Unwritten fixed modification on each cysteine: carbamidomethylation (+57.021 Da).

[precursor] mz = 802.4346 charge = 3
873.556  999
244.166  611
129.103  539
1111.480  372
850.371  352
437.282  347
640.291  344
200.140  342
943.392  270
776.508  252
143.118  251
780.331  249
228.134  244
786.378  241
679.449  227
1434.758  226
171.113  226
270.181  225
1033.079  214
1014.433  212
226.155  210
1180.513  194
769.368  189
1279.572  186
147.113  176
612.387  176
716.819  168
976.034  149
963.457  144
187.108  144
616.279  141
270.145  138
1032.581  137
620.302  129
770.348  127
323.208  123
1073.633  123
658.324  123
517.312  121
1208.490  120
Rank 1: unidentified
Neutral mass: 2404.282 Da

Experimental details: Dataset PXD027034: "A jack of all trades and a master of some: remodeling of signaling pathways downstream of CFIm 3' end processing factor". The sample was taken from Homo sapiens. The study examines the signalling pathways downstream of the mammalian 3' end processing factor CFIm. Human cell lines with siRNA knockdown or stable overexpression of CFIm25 (NUDT21) or CFIm68 (CPSF6) were profiled by multi-omics, including TMT-labelled proteome and phosphoproteome analysis. These runs are phosphopeptide-enriched TMT pools that each combine several conditions. Sample details: material: cultured cells (cell line). Instrument: Q Exactive HF.